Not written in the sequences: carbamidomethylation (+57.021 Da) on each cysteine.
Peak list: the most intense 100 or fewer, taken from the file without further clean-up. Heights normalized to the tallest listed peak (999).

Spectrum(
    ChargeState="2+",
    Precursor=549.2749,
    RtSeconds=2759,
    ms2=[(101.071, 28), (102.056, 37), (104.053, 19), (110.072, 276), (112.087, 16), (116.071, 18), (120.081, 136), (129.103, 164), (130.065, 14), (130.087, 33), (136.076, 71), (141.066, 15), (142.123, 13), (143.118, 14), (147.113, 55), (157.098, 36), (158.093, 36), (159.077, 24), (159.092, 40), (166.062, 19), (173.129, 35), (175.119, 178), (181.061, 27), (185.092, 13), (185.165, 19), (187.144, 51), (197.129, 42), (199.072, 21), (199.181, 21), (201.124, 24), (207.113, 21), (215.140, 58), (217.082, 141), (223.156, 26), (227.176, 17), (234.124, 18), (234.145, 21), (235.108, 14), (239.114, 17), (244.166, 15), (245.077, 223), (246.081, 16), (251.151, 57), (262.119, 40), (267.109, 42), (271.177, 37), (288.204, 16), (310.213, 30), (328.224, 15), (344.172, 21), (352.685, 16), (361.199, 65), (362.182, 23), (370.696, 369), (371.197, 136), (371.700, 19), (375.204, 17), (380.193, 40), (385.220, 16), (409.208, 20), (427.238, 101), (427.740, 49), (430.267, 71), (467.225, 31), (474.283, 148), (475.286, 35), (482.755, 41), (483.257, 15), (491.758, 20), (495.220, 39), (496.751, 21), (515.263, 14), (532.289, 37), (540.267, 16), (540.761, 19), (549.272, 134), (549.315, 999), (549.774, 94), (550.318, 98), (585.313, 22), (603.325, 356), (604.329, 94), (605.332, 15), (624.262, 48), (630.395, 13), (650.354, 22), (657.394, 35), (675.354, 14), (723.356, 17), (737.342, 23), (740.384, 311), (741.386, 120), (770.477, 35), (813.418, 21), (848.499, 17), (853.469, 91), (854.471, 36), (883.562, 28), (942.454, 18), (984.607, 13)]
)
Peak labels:
175.119	y1
361.199	y2
474.283	y3
603.325	y4
740.384	y5
370.696	y5 2+
853.469	y6
427.238	y6 2+
491.758	y7 2+
245.077	b2
495.220	b4
624.262	b5
737.342	b6
158.093	y1-NH3
344.172	y2-NH3
585.313	y4-H2O
723.356	y5-NH3
362.182	y5-NH3 2+
482.755	y7-H2O 2+
217.082	a2
467.225	a4
540.267	precursor-H2O 2+
540.761	precursor-NH3 2+
549.272	precursor 2+
223.156	LH-CO internal
239.114	HE-CO internal
251.151	LH internal
267.109	HE internal
380.193	ELH internal
102.056	immonium E
110.072	immonium H
112.087	immonium R-NH3
159.092	immonium W
246.081	b2 iso1
371.197	y5 2+ iso1
371.700	y5 2+ iso2
427.740	y6 2+ iso1
475.286	y3 iso1
483.257	y7-H2O 2+ iso1
549.774	precursor 2+ iso1
604.329	y4 iso1
605.332	y4 iso2
741.386	y5 iso1
854.471	y6 iso1
Plausible peptides: {"DELHELWR": "almost certain"}
Modifications: none | Chemical formula: C49H72N14O15 | Calculated mass: 1096.5302 Da | Matched intensity: 57% | Cleavages seen: 7 of 7 | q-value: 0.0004 | Observed mass: 1096.535 Da | Residues whose order the peaks leave open: none

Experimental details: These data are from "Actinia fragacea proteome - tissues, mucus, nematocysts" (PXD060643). The biological source of the sample is Actinia fragacea. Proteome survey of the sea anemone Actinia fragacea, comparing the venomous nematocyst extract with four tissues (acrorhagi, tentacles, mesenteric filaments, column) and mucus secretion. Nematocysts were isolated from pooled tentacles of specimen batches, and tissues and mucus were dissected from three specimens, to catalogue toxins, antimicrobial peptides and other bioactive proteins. Conditions of this sample: extract: SDT buffer protein extract, trypsin digest. Protease used: trypsin. The mass spectrometer used was Q Exactive HF, with HCD as the fragmentation method.